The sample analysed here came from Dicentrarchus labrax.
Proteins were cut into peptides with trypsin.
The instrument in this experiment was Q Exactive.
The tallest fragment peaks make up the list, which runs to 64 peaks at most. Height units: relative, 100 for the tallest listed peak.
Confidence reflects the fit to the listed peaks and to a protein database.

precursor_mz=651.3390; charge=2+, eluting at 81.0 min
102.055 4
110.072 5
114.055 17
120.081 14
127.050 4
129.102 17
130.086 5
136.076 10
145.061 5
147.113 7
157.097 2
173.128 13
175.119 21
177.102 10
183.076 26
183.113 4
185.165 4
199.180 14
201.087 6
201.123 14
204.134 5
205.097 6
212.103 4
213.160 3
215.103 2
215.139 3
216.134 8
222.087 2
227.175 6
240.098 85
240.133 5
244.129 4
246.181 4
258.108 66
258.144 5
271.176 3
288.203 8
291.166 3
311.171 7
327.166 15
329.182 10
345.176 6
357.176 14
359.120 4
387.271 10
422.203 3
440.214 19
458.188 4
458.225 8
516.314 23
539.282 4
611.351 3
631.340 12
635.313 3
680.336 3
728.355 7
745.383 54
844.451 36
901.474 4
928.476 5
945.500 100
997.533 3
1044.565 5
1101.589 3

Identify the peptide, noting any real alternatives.
(+42.01)-ASGVTVNDEVIR
Chance of being right: 99%

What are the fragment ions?
175.12 [y1] | 288.20 [y2] | 387.27 [y3] | 516.31 [y4] | 631.34 [y5] | 745.38 [y6] | 844.45 [y7] | 945.50 [y8] | 1044.57 [y9] | 1101.59 [y10] | 114.06 [b1] | 201.09 [b2] | 258.11 [b3] | 357.18 [b4] | 458.23 [b5] | 271.18 [y2-NH3] | 728.36 [y6-NH3] | 928.48 [y8-NH3] | 183.08 [b2-H2O] | 240.10 [b3-H2O] | 440.21 [b5-H2O] | 539.28 [b6-H2O] | 329.18 [a4] | 127.05 [internal-SG-H2O] | 129.10 [internal-GV-CO] | 145.06 [internal-SG] | 157.10 [internal-GV] | 173.13 [internal-VT-CO] | 183.11 [internal-VT-H2O] | 185.17 [internal-VI-CO] | 201.12 [internal-VT] | 213.16 [internal-VI] | 240.13 [internal-GVT-H2O] | 244.13 [internal-SGV] | 258.14 [internal-GVT] | 345.18 [internal-SGVT] | 359.12 [internal-NDE] | 458.19 [internal-VNDE] | 102.06 [Imm-E]

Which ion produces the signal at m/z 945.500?
Peak m/z 945.500 -> y8: the last 8 residues (TVNDEVIR), charge 1+.

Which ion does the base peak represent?
Ion y8 is the peak at m/z 945.500: the last 8 residues (TVNDEVIR), charge 1+.

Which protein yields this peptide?
Cofilin 2 (muscle) (cfl2, A0A8P4KJ45), residues 2 to 13.